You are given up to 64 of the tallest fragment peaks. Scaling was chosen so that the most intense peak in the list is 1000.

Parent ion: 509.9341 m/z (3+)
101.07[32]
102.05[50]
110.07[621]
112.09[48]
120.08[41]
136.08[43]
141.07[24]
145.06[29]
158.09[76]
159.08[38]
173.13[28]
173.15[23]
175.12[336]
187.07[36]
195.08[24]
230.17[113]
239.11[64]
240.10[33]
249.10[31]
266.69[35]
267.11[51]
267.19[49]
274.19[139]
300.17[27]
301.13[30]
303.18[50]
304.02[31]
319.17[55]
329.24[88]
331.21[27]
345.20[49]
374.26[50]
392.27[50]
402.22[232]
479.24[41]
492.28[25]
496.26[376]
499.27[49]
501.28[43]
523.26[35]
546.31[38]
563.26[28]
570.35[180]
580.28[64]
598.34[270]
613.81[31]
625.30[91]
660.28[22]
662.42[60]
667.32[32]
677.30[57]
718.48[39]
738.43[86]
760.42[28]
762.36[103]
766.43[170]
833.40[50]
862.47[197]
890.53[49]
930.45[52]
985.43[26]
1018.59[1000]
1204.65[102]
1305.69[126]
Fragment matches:
| m/z | ion |
|---|---|
| 175.12 | y1 +R |
| 496.26 | y4 +PSH |
| 625.30 | y5 +E |
| 762.36 | y6 +H |
| 833.40 | y7 +A |
| 930.45 | y8 +P |
| 345.20 | b1 +(tmt)-D |
| 402.22 | b2 +G |
| 499.27 | b3 +P |
| 598.34 | b4 +V |
| 766.43 | b6 +PA |
| 158.09 | y1-NH3 |
| 479.24 | y4-NH3 |
| 570.35 | a4 |
| 738.43 | a6 |
| 239.11 | int HE-CO |
| 249.10 | int HE-H2O |
| 267.11 | int HE |
| 102.05 | imm E |
| 110.07 | imm H |
| 112.09 | imm R-NH3 |
| 230.17 | cleaved tag |
Ranked matches:
1) (tmt)-DGPVPAHEPSHR (99%)
Bond coverage: 9 of 11; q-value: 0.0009; Stretches of unproven order: P9-H11

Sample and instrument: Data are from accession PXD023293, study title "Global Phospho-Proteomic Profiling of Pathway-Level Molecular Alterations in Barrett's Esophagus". The analysed material came from Homo sapiens. Experimental condition: material: esophageal biopsy; multiplexed: Barrett's esophagus, paired adjacent normal and non-Barrett's control biopsies. Proteins were cut into peptides with trypsin. MS/MS acquired on Q Exactive HF-X. Where isotope peaks gave a fragment's charge, it was converted to its singly charged m/z.